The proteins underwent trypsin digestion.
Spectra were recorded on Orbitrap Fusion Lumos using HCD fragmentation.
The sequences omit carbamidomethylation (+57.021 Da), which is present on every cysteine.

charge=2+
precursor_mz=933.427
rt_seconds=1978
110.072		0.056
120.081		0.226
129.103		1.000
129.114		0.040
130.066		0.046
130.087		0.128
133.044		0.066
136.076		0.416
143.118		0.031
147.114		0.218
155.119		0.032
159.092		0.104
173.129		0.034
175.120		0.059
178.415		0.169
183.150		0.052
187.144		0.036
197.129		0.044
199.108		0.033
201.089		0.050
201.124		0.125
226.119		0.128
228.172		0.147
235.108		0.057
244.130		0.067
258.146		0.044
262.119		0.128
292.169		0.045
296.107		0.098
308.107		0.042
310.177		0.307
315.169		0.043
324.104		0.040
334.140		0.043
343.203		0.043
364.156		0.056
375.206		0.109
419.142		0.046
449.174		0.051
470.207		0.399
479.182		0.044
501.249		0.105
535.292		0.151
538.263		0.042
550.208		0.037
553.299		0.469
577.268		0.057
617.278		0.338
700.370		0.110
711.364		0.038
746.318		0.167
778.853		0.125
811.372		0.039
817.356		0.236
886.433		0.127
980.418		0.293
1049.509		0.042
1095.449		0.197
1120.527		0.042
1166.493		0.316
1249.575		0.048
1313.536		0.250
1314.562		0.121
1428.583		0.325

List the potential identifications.
(-17.03)-QVVKDFADYAEFCYK
Confidence: confident

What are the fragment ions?
120.081 (immonium F) | 129.103 (y1-18) | 130.087 (y1-17) | 133.044 (immonium C(cam)) | 136.076 (immonium Y) | 147.114 (y1) | 201.089 (AE internal) | 228.172 (VK internal) | 235.108 (YA internal) | 244.130 (KD internal) | 292.169 (b3-18) | 296.107 (CY-28 internal) | 308.107 (FC internal) | 310.177 (b3) | 324.104 (CY internal) | 334.140 (DFA internal) | 470.207 (y3) | 479.182 (DYAE internal) | 535.292 (b5-18) | 553.299 (b5) | 617.278 (y4) | 700.370 (b6) | 746.318 (y5) | 778.853 (b13^2+) | 817.356 (y6) | 886.433 (b8) | 980.418 (y7) | 1049.509 (b9) | 1095.449 (y8) | 1120.527 (b10) | 1166.493 (y9) | 1249.575 (b11) | 1313.536 (y10) | 1428.583 (y11)